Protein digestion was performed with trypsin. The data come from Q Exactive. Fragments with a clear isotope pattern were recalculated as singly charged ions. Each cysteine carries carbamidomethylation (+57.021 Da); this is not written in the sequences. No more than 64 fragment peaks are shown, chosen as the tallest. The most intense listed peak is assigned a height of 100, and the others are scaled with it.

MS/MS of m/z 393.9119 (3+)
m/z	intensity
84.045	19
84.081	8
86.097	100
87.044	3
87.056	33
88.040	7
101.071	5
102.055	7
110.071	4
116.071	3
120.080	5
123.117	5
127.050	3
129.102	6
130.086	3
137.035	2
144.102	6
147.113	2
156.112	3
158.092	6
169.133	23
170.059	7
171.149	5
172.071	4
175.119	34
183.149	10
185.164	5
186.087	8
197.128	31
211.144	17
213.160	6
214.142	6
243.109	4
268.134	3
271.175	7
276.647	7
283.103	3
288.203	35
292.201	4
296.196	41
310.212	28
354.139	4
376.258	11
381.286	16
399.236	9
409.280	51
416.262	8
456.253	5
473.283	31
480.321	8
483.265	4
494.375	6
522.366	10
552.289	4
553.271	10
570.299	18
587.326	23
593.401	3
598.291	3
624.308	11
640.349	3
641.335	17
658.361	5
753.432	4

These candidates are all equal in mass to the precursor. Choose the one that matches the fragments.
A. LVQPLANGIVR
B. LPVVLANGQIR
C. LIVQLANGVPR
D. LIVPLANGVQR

B, namely LPVVLANGQIR. b and y ion matches: 2 for A, 11 for B, 1 for C and 1 for D.

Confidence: 0.99
Identified fragments: 175.119 y1, 288.203 y2, 416.262 y3, 473.283 y4, 587.326 y5, 658.361 y6, 211.144 b2, 310.212 b3, 409.280 b4, 522.366 b5, 593.401 b6, 158.092 y1-NH3, 271.175 y2-NH3, 399.236 y3-NH3, 456.253 y4-NH3, 570.299 y5-NH3, 641.335 y6-NH3, 292.201 b3-H2O, 183.149 a2, 381.286 a4, 169.133 internal PV-CO, 172.071 internal NG, 185.164 internal VL-CO, 186.087 internal AN, 197.128 internal PV, 213.160 internal VL, 243.109 internal ANG, 296.196 internal PVV, 480.321 internal PVVLA, 84.045 immonium Q-NH3, 86.097 immonium L/I, 87.056 immonium N, 101.071 immonium Q